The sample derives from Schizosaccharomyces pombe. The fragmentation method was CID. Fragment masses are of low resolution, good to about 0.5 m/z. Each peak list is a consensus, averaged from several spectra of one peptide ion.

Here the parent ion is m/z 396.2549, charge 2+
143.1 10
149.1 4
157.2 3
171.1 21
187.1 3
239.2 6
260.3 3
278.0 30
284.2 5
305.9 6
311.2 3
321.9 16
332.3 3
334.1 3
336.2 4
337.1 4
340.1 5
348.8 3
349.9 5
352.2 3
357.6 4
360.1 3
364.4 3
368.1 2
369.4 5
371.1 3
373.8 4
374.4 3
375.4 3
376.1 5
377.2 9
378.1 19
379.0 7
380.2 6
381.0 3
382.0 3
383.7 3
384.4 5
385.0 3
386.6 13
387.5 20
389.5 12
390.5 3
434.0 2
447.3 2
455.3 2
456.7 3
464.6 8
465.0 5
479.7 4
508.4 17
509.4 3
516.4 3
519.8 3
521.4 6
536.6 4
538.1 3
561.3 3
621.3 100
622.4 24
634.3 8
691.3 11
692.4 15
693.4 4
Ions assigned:
y4	508.4
y5 +L	621.3
y6 +A	692.4
b2 +VA	171.1
b3 +L	284.2
y3-18	377.2
y3-17	378.1
a2	143.1
p-18(2+)	387.5
y3-17+i	379.0
y4+i	509.4
y5+i	622.4
y6+i	693.4
Peptide: VALLFTK (75%)